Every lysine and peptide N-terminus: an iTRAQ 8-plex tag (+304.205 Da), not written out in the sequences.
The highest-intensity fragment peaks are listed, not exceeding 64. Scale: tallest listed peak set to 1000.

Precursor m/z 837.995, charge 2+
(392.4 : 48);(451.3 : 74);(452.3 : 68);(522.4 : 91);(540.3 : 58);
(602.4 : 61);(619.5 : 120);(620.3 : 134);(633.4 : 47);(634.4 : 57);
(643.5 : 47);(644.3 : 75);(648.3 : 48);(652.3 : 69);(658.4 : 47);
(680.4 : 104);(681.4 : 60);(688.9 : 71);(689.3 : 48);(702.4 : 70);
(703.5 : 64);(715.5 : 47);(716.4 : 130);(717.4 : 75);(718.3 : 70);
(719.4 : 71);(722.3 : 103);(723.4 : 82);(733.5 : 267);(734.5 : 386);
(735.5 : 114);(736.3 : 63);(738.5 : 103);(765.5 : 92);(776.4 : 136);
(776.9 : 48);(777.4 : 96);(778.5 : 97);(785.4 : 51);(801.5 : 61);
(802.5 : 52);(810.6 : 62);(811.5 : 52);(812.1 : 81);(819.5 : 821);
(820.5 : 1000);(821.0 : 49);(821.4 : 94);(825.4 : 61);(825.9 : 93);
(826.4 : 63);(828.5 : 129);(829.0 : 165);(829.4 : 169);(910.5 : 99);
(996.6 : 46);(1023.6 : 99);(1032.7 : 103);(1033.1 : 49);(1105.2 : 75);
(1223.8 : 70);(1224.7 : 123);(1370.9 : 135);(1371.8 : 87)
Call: FTVLTESAAK (confidence 0.90)
Mods: only the fixed ones | Chemical formula: C62[13C]14H127N17[15N]2O22 | Protein match: Neurofilament light polypeptide (NEFL, P07196) | Residues: 284-293 | Species: Homo sapiens
Interpreted peaks: y1 = 451.3 | y2 = 522.4 | b3-H2O = 634.4 | b3 = 652.3 | y4 = 680.4 | y4 13C = 681.4 | b4 = 765.5 | prec-H2O^2 = 829.0 | y6 = 910.5 | y7 = 1023.6 | y9 = 1223.8 | b9 = 1224.7

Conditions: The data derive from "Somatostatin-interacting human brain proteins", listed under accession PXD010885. Biological source: Homo sapiens. Affinity capture interactome study identifying human brain proteins that bind somatostatin. Biotinylated SST28, SST14 and a truncated control peptide (SST14Δ7–10) were used as baits on streptavidin beads with frontal lobe extracts from three non-dementia brains; eluates were iTRAQ 8-plex labelled and pooled for relative quantitation. The sample: material: brain frontal lobe extract; clinical group: non-dementia postmortem; extract: streptavidin affinity capture eluate with biotinylated somatostatin peptide baits; mixed baits: SST28, SST14, SST14Δ7–10 control. Proteolysis was carried out with trypsin. Acquired on Orbitrap Fusion ETD with CID. Fragments were measured at unit resolution, so match them within 0.5 m/z.